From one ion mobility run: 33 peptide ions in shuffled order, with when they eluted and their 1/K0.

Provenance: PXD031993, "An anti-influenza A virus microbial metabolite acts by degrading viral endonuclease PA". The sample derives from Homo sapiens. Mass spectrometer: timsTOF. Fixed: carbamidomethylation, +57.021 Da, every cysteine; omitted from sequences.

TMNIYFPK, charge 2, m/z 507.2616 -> 1/K0 0.849, RT 45.9 min
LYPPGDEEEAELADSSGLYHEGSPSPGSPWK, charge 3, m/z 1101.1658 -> 1/K0 1.278, RT 57.3 min
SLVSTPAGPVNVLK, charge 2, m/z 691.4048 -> 1/K0 0.988, RT 50.6 min
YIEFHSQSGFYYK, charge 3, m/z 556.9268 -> 1/K0 0.841, RT 39.6 min
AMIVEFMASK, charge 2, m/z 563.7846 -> 1/K0 0.880, RT 54.5 min
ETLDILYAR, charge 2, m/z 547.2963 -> 1/K0 0.903, RT 50.3 min
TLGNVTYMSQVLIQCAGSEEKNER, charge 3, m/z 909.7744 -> 1/K0 1.133, RT 64.4 min
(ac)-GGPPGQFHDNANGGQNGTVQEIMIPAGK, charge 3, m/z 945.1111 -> 1/K0 1.002, RT 48.5 min
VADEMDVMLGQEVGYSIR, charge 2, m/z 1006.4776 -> 1/K0 1.182, RT 68.8 min
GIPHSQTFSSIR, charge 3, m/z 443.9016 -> 1/K0 0.757, RT 23.3 min
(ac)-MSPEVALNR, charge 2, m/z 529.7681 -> 1/K0 0.877, RT 46.4 min
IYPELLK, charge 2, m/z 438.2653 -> 1/K0 0.873, RT 41.3 min
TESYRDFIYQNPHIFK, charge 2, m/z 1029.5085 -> 1/K0 1.202, RT 48.2 min
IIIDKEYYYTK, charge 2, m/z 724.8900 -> 1/K0 1.039, RT 31.7 min
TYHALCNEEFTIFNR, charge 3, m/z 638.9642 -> 1/K0 0.887, RT 51.9 min
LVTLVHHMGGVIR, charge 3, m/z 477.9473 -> 1/K0 0.845, RT 30.7 min
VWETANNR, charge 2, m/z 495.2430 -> 1/K0 0.822, RT 10.6 min
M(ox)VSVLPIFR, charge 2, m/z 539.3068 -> 1/K0 0.853, RT 65.6 min
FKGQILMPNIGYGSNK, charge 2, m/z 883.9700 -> 1/K0 1.119, RT 48.0 min
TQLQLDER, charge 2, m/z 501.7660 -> 1/K0 0.857, RT 19.1 min
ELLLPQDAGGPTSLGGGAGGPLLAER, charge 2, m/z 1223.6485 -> 1/K0 1.324, RT 70.9 min
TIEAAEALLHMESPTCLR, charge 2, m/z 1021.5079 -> 1/K0 1.272, RT 65.7 min
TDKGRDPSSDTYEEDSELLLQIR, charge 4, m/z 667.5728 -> 1/K0 0.922, RT 54.7 min
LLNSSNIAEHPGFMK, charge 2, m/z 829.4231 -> 1/K0 1.137, RT 37.3 min
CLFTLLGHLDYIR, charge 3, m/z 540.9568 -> 1/K0 0.875, RT 78.2 min
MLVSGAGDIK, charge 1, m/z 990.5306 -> 1/K0 1.186, RT 26.7 min
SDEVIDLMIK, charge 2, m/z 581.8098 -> 1/K0 0.898, RT 60.2 min
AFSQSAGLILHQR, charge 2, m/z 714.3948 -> 1/K0 1.073, RT 34.2 min
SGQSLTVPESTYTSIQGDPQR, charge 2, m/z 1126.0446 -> 1/K0 1.232, RT 41.6 min
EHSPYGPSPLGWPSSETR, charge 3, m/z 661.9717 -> 1/K0 0.850, RT 42.8 min
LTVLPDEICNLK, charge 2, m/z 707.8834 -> 1/K0 1.011, RT 57.8 min
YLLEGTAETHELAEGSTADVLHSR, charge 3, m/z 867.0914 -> 1/K0 1.142, RT 46.8 min
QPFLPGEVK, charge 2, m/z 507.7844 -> 1/K0 0.895, RT 35.2 min